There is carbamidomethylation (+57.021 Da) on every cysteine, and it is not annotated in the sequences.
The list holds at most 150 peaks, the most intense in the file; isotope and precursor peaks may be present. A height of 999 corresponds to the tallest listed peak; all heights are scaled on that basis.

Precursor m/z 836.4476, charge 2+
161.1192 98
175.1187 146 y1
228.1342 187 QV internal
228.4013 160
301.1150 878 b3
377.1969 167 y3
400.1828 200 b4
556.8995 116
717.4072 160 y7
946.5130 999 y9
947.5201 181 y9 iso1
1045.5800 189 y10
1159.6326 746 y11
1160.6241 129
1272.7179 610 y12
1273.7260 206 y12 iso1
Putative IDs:
- DGQVLNVTQGALVAMR (confidence 99%)
Modified residues: none | Molecular formula: C70H122N22O23S | Theoretical neutral mass: 1670.8774 Da | Intensity explained: 90% | Protein match: Multimodular transpeptidase-transglycosylase PBP 1A (pbp1A, A0A0H3C701) | Taxon: Caulobacter vibrioides | Observed mass: 1670.881 Da

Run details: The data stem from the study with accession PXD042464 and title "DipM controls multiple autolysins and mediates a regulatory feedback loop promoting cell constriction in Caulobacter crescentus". The sample was sourced from Caulobacter vibrioides. Conditions of this sample: strain: NA1000 derivative; material: cells; extract: anti-FLAG co-immunoprecipitation after formaldehyde crosslinking. The digest was prepared with trypsin. Instrument: Q Exactive Plus (fragmentation by HCD).